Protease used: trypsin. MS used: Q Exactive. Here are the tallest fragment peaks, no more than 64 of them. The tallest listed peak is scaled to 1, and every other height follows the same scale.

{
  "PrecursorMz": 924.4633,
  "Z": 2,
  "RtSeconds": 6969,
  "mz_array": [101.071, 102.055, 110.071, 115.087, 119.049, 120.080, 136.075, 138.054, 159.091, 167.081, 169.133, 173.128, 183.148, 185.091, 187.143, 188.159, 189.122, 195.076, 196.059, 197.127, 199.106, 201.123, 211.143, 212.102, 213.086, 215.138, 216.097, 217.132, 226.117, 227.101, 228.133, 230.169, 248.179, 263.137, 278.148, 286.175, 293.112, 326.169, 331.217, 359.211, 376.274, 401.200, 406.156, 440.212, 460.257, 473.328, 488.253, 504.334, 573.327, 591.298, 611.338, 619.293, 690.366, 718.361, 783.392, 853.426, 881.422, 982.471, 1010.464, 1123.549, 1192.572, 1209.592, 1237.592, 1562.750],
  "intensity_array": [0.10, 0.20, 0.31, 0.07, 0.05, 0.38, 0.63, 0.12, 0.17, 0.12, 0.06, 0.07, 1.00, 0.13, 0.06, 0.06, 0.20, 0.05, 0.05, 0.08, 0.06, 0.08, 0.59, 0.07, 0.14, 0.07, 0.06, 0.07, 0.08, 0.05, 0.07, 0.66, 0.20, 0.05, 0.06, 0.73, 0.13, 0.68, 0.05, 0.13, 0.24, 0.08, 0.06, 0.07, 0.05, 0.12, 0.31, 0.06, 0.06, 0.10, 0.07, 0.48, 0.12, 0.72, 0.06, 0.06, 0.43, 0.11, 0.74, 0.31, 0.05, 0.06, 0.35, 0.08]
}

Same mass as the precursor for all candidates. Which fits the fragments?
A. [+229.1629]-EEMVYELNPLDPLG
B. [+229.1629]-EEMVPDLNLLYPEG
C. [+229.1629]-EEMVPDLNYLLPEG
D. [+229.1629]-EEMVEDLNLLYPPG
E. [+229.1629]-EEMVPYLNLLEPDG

A fits best.

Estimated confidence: confident, 99%
Fragment ions: 102.055 is immonium E, 136.075 is immonium Y, 183.148 is internal-PL-CO, 185.091 is internal-DP-CO, 189.122 is y2+, 211.143 is internal-PL, 212.102 is internal-NP, 213.086 is internal-DP, 228.133 is internal-LN, 230.169 is cleaved tag, 263.137 is internal-VY, 286.175 is y3+, 293.112 is internal-YE, 326.169 is internal-PLD, 331.217 is a1+, 359.211 is b1+, 401.200 is y4+, 440.212 is internal-NPLD, 460.257 is a2+, 488.253 is b2+, 591.298 is a3+, 611.338 is y6+, 619.293 is b3+, 690.366 is a4+, 718.361 is b4+, 853.426 is a5+, 881.422 is b5+, 982.471 is a6+, 1010.464 is b6+, 1123.549 is b7+, 1209.592 is a8+, 1237.592 is b8+, 1562.750 is b11+